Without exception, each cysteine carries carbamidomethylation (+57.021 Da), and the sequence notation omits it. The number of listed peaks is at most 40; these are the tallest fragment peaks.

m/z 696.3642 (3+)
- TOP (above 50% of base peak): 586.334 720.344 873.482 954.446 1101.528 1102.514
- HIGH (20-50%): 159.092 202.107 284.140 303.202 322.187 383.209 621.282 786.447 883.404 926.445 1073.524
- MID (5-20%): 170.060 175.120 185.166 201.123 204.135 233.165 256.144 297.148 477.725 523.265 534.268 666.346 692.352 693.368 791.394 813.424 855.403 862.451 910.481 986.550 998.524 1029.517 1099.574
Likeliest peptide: RDWYVYAFLSSLPWVGK, secure
Molecular formula: C103H143N23O24
Error: +1.5 ppm
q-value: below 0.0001
Protein: Nuclear cap-binding protein subunit 1 (NCBP1, Q09161)
Protein positions: 166-182
Organism: Homo sapiens
Precursor neutral mass: 2086.071 Da
Residues the ladder does not order: R1-Y4, S11-L12, P13-W14, G16-K17
Peak assignments:
159.092,immonium W
201.123,int LS
204.135,y2
256.144,int PW-CO
284.140,int PW
303.202,y3
383.209,int PWV
477.725,b7^2+
586.334,y5
621.282,b4
692.352,a5
720.344,b5
786.447,y7
791.394,b13-NH3^2+
873.482,y8
883.404,b6
926.445,a7
954.446,b7
986.550,y9
1073.524,a8
1101.528,b8

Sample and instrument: The sample under study is from Homo sapiens. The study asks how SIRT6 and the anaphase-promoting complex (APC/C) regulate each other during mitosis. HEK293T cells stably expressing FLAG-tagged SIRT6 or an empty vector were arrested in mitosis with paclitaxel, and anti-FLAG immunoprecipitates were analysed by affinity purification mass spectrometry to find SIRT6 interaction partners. The peptides result from digestion with trypsin. Note that the data were acquired on Q Exactive HF with HCD fragmentation.